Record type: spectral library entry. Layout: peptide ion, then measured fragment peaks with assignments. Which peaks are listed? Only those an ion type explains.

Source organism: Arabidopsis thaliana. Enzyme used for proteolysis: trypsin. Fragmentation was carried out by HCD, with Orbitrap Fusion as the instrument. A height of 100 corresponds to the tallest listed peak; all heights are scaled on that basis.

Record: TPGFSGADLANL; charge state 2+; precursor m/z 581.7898
[86.096,43.6] (imm. L/I)
[87.055,10.3] (imm. N)
[132.101,13.9] (y1)
[155.081,3.4] (internal PG)
[171.112,6.9] (a2)
[185.128,3.2] (internal LA)
[186.086,11.9] (internal AN)
[199.107,8.9] (b2)
[228.134,8.0] (a3)
[229.118,33.3] (y2-NH3)
[246.144,22.8] (y2)
[300.155,5.1] (y3-NH3)
[331.125,4.3] (internal SGAD)
[375.205,5.0] (a4)
[389.181,6.7] (internal PGFS)
[403.197,7.5] (b4)
[446.202,4.2] (internal PGFSG)
[517.240,10.1] (internal PGFSGA)
[529.243,3.5] (b6-H2O)
[618.290,7.9] (b7)
[715.302,6.2] (b8-H2O)
[733.314,100.0] (b8)
[818.401,10.5] (a9)
[828.390,17.6] (b9-H2O)
[846.397,34.7] (b9)
[899.417,7.3] (b10-H2O)
[917.437,9.1] (b10)
Confidence in the match: high, 99%

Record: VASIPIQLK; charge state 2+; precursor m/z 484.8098
[86.096,10.9] (imm. L/I)
[101.071,2.8] (imm. Q)
[129.102,2.7] (y1-H2O)
[143.117,39.6] (a2)
[147.112,2.5] (y1)
[171.112,32.8] (b2)
[173.128,12.5] (internal SI-CO)
[183.148,5.3] (internal IP-CO)
[201.122,3.3] (internal SI)
[211.143,5.2] (internal IP)
[240.133,28.0] (b3-H2O)
[242.148,4.2] (internal IQ)
[258.143,16.7] (b3)
[260.196,3.5] (y2)
[299.699,11.9] (y5++)
[339.201,34.2] (internal PIQ)
[343.233,2.8] (a4)
[353.217,4.8] (b4-H2O)
[370.244,7.5] (y3-H2O)
[371.227,10.0] (b4)
[388.255,11.1] (y3)
[452.285,11.9] (internal IPIQ)
[501.343,3.1] (y4)
[598.390,100.0] (y5)
[711.472,6.6] (y6)
[798.504,32.5] (y7)
[869.537,12.0] (y8)
Confidence in the match: high, 99%